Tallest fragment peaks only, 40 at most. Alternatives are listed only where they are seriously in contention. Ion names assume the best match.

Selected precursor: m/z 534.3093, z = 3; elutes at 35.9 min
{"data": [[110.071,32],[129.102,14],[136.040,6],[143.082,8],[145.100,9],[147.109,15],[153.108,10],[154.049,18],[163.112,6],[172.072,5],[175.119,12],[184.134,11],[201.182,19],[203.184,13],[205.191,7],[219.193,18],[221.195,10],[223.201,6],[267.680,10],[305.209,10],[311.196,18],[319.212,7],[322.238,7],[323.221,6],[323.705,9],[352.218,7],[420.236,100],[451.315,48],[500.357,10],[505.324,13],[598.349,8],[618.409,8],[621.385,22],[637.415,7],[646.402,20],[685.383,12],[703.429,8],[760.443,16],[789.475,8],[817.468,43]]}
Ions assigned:
451.315  y1 +K[+304.2054]
598.349  y2 +M[+15.9949]
685.383  y3 +S
420.236  b1 +[+304.2054]-D
646.402  b3 +LL
703.429  b4 +G
760.443  b5 +G
817.468  b6 +G
621.385  y3-CH4SO
505.324  a2
618.409  a3
789.475  a6
305.209  cleaved tag
Match: [+304.2054]-DLLGGGVSM[+15.9949]K[+304.2054] - confident, 99%
Formula: C55[13C]14H121N17[15N]2O21S | Calculated mass: 1599.9116 Da | Explained intensity: 51% | Bond coverage: 8 of 9 | Observed mass: 1599.906 Da

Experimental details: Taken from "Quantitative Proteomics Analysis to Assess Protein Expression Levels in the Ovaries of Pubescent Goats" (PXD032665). Sample origin: Capra hircus. Sample conditions: strain: Anhui white goat; material: ovary; itraq mix: prepubertal and pubertal ovaries. Cleavage enzyme: trypsin. The data come from Q Exactive HF.